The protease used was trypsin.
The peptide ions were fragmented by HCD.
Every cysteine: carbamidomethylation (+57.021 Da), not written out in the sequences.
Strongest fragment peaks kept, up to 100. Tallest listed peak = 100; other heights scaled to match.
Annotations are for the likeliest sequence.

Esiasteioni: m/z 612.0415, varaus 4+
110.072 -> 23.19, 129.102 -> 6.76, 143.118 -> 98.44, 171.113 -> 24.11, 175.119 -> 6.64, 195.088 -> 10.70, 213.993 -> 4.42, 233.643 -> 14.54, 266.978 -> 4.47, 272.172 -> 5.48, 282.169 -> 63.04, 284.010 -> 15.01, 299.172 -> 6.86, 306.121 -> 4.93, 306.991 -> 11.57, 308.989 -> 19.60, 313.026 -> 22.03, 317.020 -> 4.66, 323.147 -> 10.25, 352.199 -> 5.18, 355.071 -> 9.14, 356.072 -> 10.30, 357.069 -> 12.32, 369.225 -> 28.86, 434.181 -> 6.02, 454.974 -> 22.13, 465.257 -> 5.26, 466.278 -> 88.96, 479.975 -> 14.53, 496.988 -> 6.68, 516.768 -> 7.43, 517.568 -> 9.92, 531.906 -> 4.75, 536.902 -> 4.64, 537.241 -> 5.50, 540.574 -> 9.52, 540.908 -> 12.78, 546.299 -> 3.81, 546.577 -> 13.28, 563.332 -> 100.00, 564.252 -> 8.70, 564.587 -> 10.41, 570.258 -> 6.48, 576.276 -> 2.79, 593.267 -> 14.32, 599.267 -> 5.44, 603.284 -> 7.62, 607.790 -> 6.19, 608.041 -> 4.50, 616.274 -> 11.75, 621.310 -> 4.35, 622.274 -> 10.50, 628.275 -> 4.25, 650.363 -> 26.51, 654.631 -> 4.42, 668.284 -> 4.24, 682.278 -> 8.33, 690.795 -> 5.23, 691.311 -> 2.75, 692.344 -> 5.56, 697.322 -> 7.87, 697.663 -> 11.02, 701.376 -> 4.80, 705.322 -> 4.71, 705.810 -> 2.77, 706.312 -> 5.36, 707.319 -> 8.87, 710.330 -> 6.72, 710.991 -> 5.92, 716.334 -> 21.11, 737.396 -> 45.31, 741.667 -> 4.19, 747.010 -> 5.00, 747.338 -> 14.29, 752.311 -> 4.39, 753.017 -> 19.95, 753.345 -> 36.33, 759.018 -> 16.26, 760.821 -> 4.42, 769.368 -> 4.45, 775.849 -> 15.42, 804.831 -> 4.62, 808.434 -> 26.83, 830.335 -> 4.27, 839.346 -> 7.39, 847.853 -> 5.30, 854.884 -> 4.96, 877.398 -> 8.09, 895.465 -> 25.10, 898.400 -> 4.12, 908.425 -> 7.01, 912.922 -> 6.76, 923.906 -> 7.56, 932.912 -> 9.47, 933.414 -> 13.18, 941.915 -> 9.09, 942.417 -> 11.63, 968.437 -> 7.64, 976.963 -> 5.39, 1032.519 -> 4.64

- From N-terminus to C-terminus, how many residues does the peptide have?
  Number of residues: 23.

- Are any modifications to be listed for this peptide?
  Negative.

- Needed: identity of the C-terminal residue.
  That is arginine (R).

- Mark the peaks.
  175.119 [y1 +R] | 272.172 [y2 +P] | 369.225 [y3 +P] | 466.278 [y4 +P] | 233.643 [y4++] | 563.332 [y5 +P] | 282.169 [y5++] | 650.363 [y6 +S] | 737.396 [y7 +S] | 808.434 [y8 +A] | 895.465 [y9 +S] | 1032.519 [y10 +H] | 516.768 [y10++] | 705.322 [y13++ +DMM] | 769.368 [y14++ +K] | 877.398 [y16++ +SE] | 912.922 [y17++ +A] | 976.963 [y18++ +Q] | 697.322 [y19+++ +H] | 716.334 [y20+++ +G] | 759.018 [y21+++ +Q] | 171.113 [b2 +GI] | 299.172 [b3 +Q] | 621.310 [b6 +GHQ] | 692.344 [b7 +A] | 908.425 [b9 +SE] | 576.276 [b11++ +KD] | 707.319 [b13++ +MM] | 775.849 [b14++ +H] | 517.568 [b14+++] | 546.577 [b15+++ +S] | 854.884 [b16++ +A] | 570.258 [b16+++] | 898.400 [b17++ +S] | 599.267 [b17+++] | 941.915 [b18++ +S] | 628.275 [b18+++] | 352.199 [y3-NH3] | 546.299 [y5-NH3] | 968.437 [y18-NH3++] | 932.912 [b18-H2O++] | 143.118 [a2] | 607.790 [p-NH3++++] | 195.088 [int(GH)] | 323.147 [int(QGH)] | 110.072 [immonium H] | 608.041 [p-NH3++++ isotope] | 697.663 [y19+++ isotope] | 933.414 [b18-H2O++ isotope] | 942.417 [b18++ isotope]

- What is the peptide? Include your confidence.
    GIQGHQASEKDMMHSASSPPPPR, probability 0.99

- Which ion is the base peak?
  Identity of m/z 563.332: y5 - the last 5 residues (PPPPR), charge 1+.

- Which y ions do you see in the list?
  y1, y2, y3, y4, y5, y6, y7, y8, y9, y10, y13, y14, y16, y17, y18, y19, y20 and y21.